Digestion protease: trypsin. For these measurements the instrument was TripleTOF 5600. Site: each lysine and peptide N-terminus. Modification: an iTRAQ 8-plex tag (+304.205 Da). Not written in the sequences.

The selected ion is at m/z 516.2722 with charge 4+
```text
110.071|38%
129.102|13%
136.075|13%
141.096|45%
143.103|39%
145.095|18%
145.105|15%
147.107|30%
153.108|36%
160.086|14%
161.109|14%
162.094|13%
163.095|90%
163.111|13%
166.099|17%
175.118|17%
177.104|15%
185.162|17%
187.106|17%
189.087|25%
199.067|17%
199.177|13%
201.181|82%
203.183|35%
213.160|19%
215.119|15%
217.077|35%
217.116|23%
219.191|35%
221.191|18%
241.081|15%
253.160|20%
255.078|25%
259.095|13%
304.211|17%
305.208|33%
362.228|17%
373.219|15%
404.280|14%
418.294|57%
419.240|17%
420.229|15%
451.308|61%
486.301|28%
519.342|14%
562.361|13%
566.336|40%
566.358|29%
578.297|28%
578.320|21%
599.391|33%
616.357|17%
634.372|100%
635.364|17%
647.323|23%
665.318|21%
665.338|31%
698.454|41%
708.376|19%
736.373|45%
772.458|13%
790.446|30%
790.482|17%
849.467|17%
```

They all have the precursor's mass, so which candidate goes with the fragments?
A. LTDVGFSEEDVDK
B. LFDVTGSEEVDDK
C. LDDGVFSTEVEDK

LTDVGFSEEDVDK, listed as A. Count the b and y ions that match: 6 for A, 2 for B and 2 for C.

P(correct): 99%
Assigned peaks:
| m/z | ion |
|---|---|
| 305.208 | tag ion |
| 418.294 | b1 |
| 451.308 | y1 |
| 519.342 | b2 |
| 566.336 | y2 |
| 616.357 | b3-18 |
| 634.372 | b3 |
| 665.318 | y9^2+ |
| 772.458 | b5-18 |
| 790.446 | b5 |